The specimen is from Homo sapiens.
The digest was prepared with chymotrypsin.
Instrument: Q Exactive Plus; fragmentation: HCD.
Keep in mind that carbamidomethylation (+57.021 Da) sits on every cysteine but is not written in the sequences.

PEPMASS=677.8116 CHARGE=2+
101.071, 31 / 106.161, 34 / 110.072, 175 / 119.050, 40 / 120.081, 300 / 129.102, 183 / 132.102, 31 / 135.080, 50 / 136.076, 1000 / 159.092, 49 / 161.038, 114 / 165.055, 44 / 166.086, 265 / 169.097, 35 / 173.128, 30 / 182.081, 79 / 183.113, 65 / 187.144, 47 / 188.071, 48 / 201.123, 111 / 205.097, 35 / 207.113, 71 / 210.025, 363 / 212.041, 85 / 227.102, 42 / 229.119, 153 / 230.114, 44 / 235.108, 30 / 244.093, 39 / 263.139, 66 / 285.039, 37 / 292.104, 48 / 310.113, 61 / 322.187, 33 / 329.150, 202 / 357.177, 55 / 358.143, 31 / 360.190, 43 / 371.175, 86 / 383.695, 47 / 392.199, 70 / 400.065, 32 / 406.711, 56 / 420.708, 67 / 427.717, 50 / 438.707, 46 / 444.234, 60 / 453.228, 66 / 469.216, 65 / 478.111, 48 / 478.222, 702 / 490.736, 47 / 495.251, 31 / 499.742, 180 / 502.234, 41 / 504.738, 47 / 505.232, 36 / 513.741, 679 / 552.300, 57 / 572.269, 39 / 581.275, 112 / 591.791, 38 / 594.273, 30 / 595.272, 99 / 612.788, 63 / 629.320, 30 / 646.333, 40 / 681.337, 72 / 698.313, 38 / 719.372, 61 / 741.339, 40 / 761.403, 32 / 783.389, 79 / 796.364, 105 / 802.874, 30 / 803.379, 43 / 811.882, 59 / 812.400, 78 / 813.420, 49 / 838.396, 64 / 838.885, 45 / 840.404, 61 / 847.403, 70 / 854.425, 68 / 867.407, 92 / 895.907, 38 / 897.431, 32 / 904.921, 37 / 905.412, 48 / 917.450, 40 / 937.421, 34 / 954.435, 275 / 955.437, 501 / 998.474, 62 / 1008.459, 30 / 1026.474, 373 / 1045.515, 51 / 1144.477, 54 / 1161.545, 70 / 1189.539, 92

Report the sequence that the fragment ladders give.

Precursor m/z 677.8116, charge 2+, neutral mass 1353.609 Da.

Starting from water plus a proton (19.018), the y series reads from the C-terminus:
y1 166.086: +147.068 = F
y2 329.150: +163.064 = Y
y 917.450: +588.300 = an open gap
y 1045.515: +128.065 = Q
Step from the last y ion to MH+: 309.10 = an open gap

b ladder as read from the N-terminus, with a proton (1.007) as the base:
b 310.113: +309.106 = an open gap
b 594.273: +284.160 = a gap that fits Q + R (order open)
b 741.339: +147.066 = F
b 840.404: +99.065 = V
b 955.437: +115.033 = D
b 1026.474: +71.037 = A
b 1189.539: +163.065 = Y
Remainder from the last b ion to MH+ minus water: 147.07 = F

b 594.273 plus y 917.450 differs from the neutral mass plus two protons by 156.10 = R

These singly charged ions give only part of the sequence: <gap 309.106>QRFVDAYF.

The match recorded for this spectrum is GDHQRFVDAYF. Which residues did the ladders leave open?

GDH weighs 309.107, for the gap of 309.106.
The peptide's calculated mass is 1353.610 Da.

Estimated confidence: very strong, 99%
Interpreted peaks: 101.071 -> immonium Q, 110.072 -> immonium H, 120.081 -> immonium F, 136.076 -> immonium Y, 166.086 -> y1, 207.113 -> AY-CO internal, 235.108 -> AY internal, 292.104 -> b3-H2O, 310.113 -> b3, 329.150 -> y2, 371.175 -> b6++, 420.708 -> b7++, 469.216 -> b8-H2O++, 478.222 -> b8++, 504.738 -> b9-H2O++, 505.232 -> b9-NH3++, 513.741 -> b9++, 591.791 -> y9++, 594.273 -> b5, 595.272 -> b10++, 741.339 -> b6, 840.404 -> b7, 917.450 -> y7, 937.421 -> b8-H2O, 955.437 -> b8, 998.474 -> a9, 1008.459 -> b9-H2O, 1026.474 -> b9, 1045.515 -> y8, 1161.545 -> a10, 1189.539 -> b10